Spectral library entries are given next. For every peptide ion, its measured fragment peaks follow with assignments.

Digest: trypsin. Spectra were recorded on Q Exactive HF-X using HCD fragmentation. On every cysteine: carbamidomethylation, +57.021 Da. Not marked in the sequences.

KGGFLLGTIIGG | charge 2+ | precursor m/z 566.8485
[107.05,4%] | [110.07,3%] | [120.08,10%] imm F
[129.10,5%] | [133.06,31%] y(2) | [133.09,2%]
[139.02,2%] | [141.07,2%] | [143.12,3%] LG-28 internal
[155.02,2%] | [167.02,5%] | [171.12,17%] LG internal
[175.12,2%] | [185.17,5%] | [187.15,2%]
[199.18,7%] LL-28 internal | [201.07,8%] | [213.16,3%]
[227.18,4%] LL internal | [233.17,6%] | [246.15,30%] y(3)
[254.15,5%] LGT-18 internal | [272.17,4%] LGT internal | [296.20,3%]
[300.91,5%] | [300.96,5%] | [364.73,5%]
[365.23,3%] | [367.08,12%] | [367.24,2%]
[373.74,2%] | [375.21,3%] GGFL internal | [378.73,12%] b(8)-18^2+
[385.25,5%] | [387.73,7%] b(8)^2+ | [390.22,2%] b(4)
[421.28,5%] | [435.27,4%] b(9)-18^2+ | [454.23,2%]
[459.74,4%] | [488.29,4%] | [495.26,2%]
[503.30,10%] b(5) | [550.12,2%] | [588.39,2%] a(6)
[616.39,15%] b(6) | [673.41,10%] b(7) | [693.36,2%]
[729.47,3%] | [730.44,3%] | [741.45,2%]
[756.45,34%] b(8)-18 | [774.46,55%] b(8) | [836.45,3%]
[841.54,2%] | [842.53,2%] | [843.52,4%]
[859.55,9%] a(9) | [869.54,28%] b(9)-18 | [873.43,8%]
[887.55,100%] b(9) | [921.46,3%] | [982.61,3%] b(10)-18
[1000.63,12%] b(10)
Conf.: almost certain, 99%

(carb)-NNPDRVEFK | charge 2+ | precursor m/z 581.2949
[102.06,3%] imm E | [105.60,3%] | [115.05,6%]
[120.08,11%] imm F | [127.10,3%] | [128.08,3%]
[129.10,24%] y(1)-18 | [130.09,9%] y(1)-17 | [147.11,16%] y(1)
[158.06,8%] b(1) | [159.08,3%] | [175.12,5%]
[185.17,100%] | [187.07,3%] | [187.15,6%]
[212.07,3%] | [213.16,29%] | [215.14,4%]
[216.14,5%] | [223.11,4%] | [229.10,3%]
[234.15,6%] | [243.14,3%] | [255.08,3%] b(2)-17
[270.18,4%] | [272.10,4%] b(2) | [276.17,3%]
[294.19,20%] y(2) | [300.94,3%] | [331.17,6%]
[333.19,8%] | [445.75,10%] y(7)^2+ | [448.22,4%]
[473.78,3%] | [502.77,4%] y(8)^2+ | [523.28,4%]
[535.28,5%] | [559.79,8%] | [561.31,5%]
[572.78,11%] prec-17^2+ | [597.31,3%] PDRVE internal | [604.33,4%]
[648.34,8%] | [678.40,3%] y(5) | [731.41,3%]
[732.42,4%] | [749.39,4%] | [762.41,4%]
[806.41,11%] | [818.43,3%] | [819.43,11%]
[825.39,3%] | [851.38,7%] b(7)-17 | [868.40,12%] b(7)
[890.49,14%] y(7) | [893.45,9%] | [930.47,4%]
[931.46,3%] | [932.46,8%] | [946.54,3%]
[948.48,26%] | [950.47,76%] | [1015.48,4%] b(8)
[1063.53,3%]
Conf.: highly likely, 90%

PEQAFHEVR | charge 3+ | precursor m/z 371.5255
[101.07,24%] imm Q | [102.06,15%] imm E | [110.07,54%] imm H
[111.05,11%] | [119.05,7%] | [120.08,68%] imm F
[129.06,14%] | [129.07,12%] | [129.10,47%]
[130.09,13%] | [136.06,55%] | [136.08,21%]
[147.05,9%] | [147.12,15%] | [167.05,10%]
[169.14,8%] | [172.07,13%] | [175.12,43%] y(1)
[197.13,8%] | [199.11,19%] a(2) | [214.16,15%]
[217.07,10%] | [217.14,13%] | [238.08,8%]
[240.10,12%] | [256.10,8%] | [258.11,9%]
[270.65,20%] y(4)^2+ | [271.65,25%] | [272.15,17%]
[274.19,22%] y(2) | [280.14,8%] | [284.13,14%]
[298.15,100%] | [300.95,15%] | [304.17,7%]
[312.18,47%] | [316.01,31%] | [355.17,8%] b(3)
[363.68,21%] | [366.18,9%] HEV internal | [393.70,7%]
[401.71,9%] | [402.21,15%] | [403.24,23%] y(3)
[405.23,13%] | [419.07,7%] | [426.21,10%] b(4)
[426.76,15%] | [427.20,9%] | [427.26,16%]
[427.75,8%] | [434.73,8%] y(7)-18^2+ | [435.23,14%] y(7)-17^2+
[481.96,9%] | [485.31,13%] | [498.25,29%]
[540.30,20%] y(4) | [542.29,13%] | [595.30,24%]
[604.34,9%] | [628.34,9%] | [687.37,9%] y(5)
[758.41,16%] y(6)
Conf.: almost certain, 99%

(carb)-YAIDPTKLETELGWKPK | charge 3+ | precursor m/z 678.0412
[117.07,12%] | [120.08,24%] | [129.10,57%] y(1)-18
[130.09,17%] y(1)-17 | [133.09,30%] | [134.10,27%]
[136.08,51%] imm Y | [147.11,32%] y(1) | [157.14,9%]
[159.07,17%] | [159.09,8%] imm W | [160.08,12%]
[177.11,11%] | [179.08,89%] a(1) | [187.11,9%]
[207.08,83%] b(1) | [207.12,14%] | [226.16,9%] y(2)-18
[233.17,25%] | [235.11,28%] | [244.17,47%] y(2)
[247.12,10%] | [260.20,8%] | [261.16,9%]
[278.12,94%] b(2) | [291.18,89%] | [300.16,9%] AID internal
[300.91,10%] | [300.96,10%] | [317.22,31%]
[327.21,18%] PTK internal | [363.21,9%] a(3) | [372.26,16%] y(3)
[387.09,12%] | [391.20,13%] b(3) | [418.46,9%]
[509.63,11%] | [529.38,15%] | [615.37,35%] y(5)
[664.04,9%] | [668.92,15%] | [674.40,18%]
[715.42,10%] y(12)^2+ | [728.46,21%] y(6) | [763.94,100%] y(13)^2+
[788.47,11%] | [799.43,8%] | [810.46,9%]
[812.45,8%] y(14)-18^2+ | [821.46,69%] y(14)^2+ | [825.49,35%]
[878.00,39%] y(15)^2+ | [913.52,40%] y(16)^2+ | [914.50,12%]
[938.58,14%] | [958.55,15%] y(8) | [992.57,10%]
[1037.65,13%] | [1087.59,10%] y(9) | [1093.63,18%]
[1094.66,27%] | [1200.68,10%] y(10) | [1207.78,8%]
[1208.75,13%]
Conf.: highly likely, 85%